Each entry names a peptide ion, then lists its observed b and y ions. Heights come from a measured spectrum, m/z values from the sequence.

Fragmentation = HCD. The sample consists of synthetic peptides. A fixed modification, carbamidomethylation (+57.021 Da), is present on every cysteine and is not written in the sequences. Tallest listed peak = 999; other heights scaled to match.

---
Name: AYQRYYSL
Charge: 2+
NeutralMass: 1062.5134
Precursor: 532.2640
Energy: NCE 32
mass_to_charge: [132.102, 219.134, 235.108, 519.267, 682.331, 701.362, 829.420, 845.394, 932.426, 992.484]
ab: [400, 460, 110, 200, 340, 180, 999, 450, 260, 70]
ann: ["y1+", "y2+", "b2+", "b4+", "b5+", "y5+", "y6+", "b6+", "b7+", "y7+"]

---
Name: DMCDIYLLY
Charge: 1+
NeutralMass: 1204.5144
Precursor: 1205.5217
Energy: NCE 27
mass_to_charge: [247.075, 295.165, 407.105, 522.132, 571.313, 635.216, 798.280, 911.364, 1024.448]
ab: [80, 110, 410, 949, 40, 839, 999, 839, 160]
ann: ["b2+", "y2+", "b3+", "b4+", "y4+", "b5+", "b6+", "b7+", "b8+"]

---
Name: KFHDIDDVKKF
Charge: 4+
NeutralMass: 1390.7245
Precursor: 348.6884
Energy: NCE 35
mass_to_charge: [166.086, 207.118, 211.642, 261.176, 264.632, 276.171, 294.181, 318.689, 321.174, 372.861, 376.203, 378.687, 413.230, 421.884, 422.276, 436.201, 490.258, 521.345, 528.257, 558.788, 751.398]
ab: [121, 33, 22, 999, 77, 33, 395, 33, 11, 44, 33, 55, 33, 11, 428, 33, 11, 22, 77, 22, 33]
ann: ["y1+", "b3++", "y3++", "y4++", "b4++", "b2+", "y2+", "y5++", "b5++", "y9+++", "y6++", "b6++", "b3+", "y10+++", "y3+", "b7++", "y8++", "y4+", "b4+", "y9++", "y6+"]

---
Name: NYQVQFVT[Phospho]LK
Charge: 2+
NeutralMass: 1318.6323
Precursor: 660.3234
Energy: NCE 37
mass_to_charge: [147.113, 260.197, 278.114, 406.172, 441.211, 540.279, 687.348, 914.475]
ab: [500, 380, 529, 999, 390, 90, 160, 270]
ann: ["y1+", "y2+", "b2+", "b3+", "y3+", "y4+", "y5+", "y7+"]

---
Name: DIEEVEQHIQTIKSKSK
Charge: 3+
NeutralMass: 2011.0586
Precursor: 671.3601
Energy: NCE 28
mass_to_charge: [147.113, 229.118, 234.145, 358.161, 449.272, 487.203, 577.367, 585.354, 586.272, 649.383, 661.815, 713.904, 763.438, 791.499, 827.960, 889.968, 892.481, 919.557, 1032.641, 1169.700]
ab: [59, 321, 48, 166, 48, 131, 48, 83, 24, 95, 12, 297, 392, 24, 464, 12, 999, 59, 36, 24]
ann: ["y1+", "b2+", "y2+", "b3+", "y4+", "b4+", "y5+", "y10++", "b5+", "y11++", "b11++", "y12++", "y13++", "y7+", "y14++", "b15++", "y15++", "y8+", "y9+", "y10+"]

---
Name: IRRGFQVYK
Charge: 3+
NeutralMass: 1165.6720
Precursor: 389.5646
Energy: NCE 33
mass_to_charge: [147.113, 213.650, 242.161, 270.192, 310.176, 315.695, 379.725, 409.245, 429.259, 510.791, 630.383, 758.442, 857.510]
ab: [200, 20, 20, 10, 60, 140, 999, 20, 240, 80, 50, 60, 20]
ann: ["y1+", "b3++", "b4++", "b2+", "y2+", "b5++", "b6++", "y3+", "b7++", "b8++", "b5+", "b6+", "b7+"]

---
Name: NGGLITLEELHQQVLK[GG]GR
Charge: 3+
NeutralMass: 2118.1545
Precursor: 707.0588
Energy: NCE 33
mass_to_charge: [172.072, 175.119, 229.093, 232.140, 342.177, 474.278, 540.307, 556.309, 587.362, 596.849, 661.370, 686.431, 717.373, 725.892, 782.434, 814.489, 832.958, 889.500, 942.548, 946.042, 974.552, 1003.063, 1079.607, 1192.691, 1321.734, 1433.738, 1450.776]
ab: [549, 40, 999, 160, 410, 140, 260, 30, 170, 120, 90, 120, 70, 190, 250, 200, 699, 370, 300, 50, 50, 20, 250, 90, 50, 20, 40]
ann: ["b2+", "y1+", "b3+", "y2+", "b4+", "y3+", "y8++", "b6+", "y4+", "y9++", "y10++", "y5+", "b13++", "y11++", "y12++", "y6+", "y13++", "y14++", "y7+", "y15++", "y16++", "y17++", "y8+", "y9+", "y10+", "b13+", "y11+"]

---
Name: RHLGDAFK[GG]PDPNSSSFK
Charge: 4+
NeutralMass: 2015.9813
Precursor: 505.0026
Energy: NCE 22
mass_to_charge: [147.113, 204.129, 232.640, 290.154, 294.167, 325.672, 347.186, 379.537, 381.213, 383.690, 399.206, 407.251, 417.879, 450.230, 468.245, 488.244, 489.730, 520.275, 555.277, 579.300, 610.799, 626.315, 650.337, 669.320, 684.333, 719.852, 766.373, 777.365, 797.405, 805.876, 978.453, 1039.543]
ab: [10, 10, 30, 60, 50, 60, 80, 10, 10, 999, 50, 20, 250, 10, 30, 20, 140, 380, 90, 40, 40, 529, 50, 40, 20, 10, 250, 10, 50, 20, 50, 20]
ann: ["y1+", "b3++", "b4++", "b5++", "b2+", "b6++", "b8+++", "b9+++", "y3+", "y7++", "b7++", "b3+", "b10+++", "b11+++", "y4+", "b12+++", "y9++", "b8++", "y5+", "b5+", "y10++", "b10++", "b6+", "y6+", "y11++", "y12++", "y7+", "y13++", "b7+", "y14++", "y9+", "b8+"]

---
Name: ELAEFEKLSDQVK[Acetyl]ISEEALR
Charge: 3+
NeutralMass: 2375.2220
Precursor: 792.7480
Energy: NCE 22
mass_to_charge: [175.119, 243.134, 288.203, 314.171, 359.240, 409.224, 443.214, 488.283, 494.277, 543.811, 581.785, 590.282, 607.841, 617.325, 645.814, 665.354, 695.348, 704.357, 708.870, 719.325, 765.412, 780.401, 817.441, 829.460, 836.943, 847.420, 880.459, 893.981, 960.504, 967.515, 987.547, 1009.502, 1032.036, 1045.020, 1047.536, 1067.555, 1086.615, 1101.562, 1162.563, 1214.674, 1290.621, 1389.690, 1559.795]
ab: [90, 150, 70, 70, 70, 50, 80, 120, 260, 150, 20, 80, 50, 200, 160, 30, 110, 999, 20, 40, 20, 440, 799, 70, 170, 20, 40, 110, 40, 220, 519, 20, 180, 30, 40, 390, 90, 10, 50, 20, 80, 160, 30]
ann: ["y1+", "b2+", "y2+", "b3+", "y3+", "y7++", "b4+", "y4+", "y8++", "y9++", "b10++", "b5+", "y10++", "y5+", "b11++", "y11++", "b12++", "y6+", "y12++", "b6+", "y13++", "b13++", "y7+", "y14++", "b14++", "b7+", "b15++", "y15++", "b8+", "y16++", "y8+", "b17++", "y17++", "b18++", "b9+", "y18++", "y9+", "b19++", "b10+", "y10+", "b11+", "b12+", "b13+"]